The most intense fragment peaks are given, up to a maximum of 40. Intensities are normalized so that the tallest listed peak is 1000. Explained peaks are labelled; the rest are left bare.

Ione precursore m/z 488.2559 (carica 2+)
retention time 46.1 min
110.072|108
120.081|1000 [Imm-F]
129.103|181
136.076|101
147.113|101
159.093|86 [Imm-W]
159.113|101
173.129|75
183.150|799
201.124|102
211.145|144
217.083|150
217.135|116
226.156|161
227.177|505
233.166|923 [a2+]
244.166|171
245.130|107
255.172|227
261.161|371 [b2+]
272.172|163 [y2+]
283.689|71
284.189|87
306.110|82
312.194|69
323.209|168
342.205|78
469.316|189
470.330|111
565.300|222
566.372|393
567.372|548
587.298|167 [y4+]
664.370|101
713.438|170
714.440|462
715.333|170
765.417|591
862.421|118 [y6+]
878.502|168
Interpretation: IFQWEPR
Assignment confidence: good
Runners-up: none close
Modifications: none
Elemental formula: C47H66N12O11
Calculated mass: 974.4974 Da
Explained intensity: 29%
Bonds covered: 4 of 6
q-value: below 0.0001
Source protein: Probable serine/threonine-protein kinase KKQ8 (KKQ8, P36004)
Protein's organism: Saccharomyces cerevisiae
Observed mass: 974.497 Da
Order not fixed by the main ion series: W4-E5, P6-R7

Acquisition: The sample was taken from Saccharomyces cerevisiae. For digestion, trypsin was used.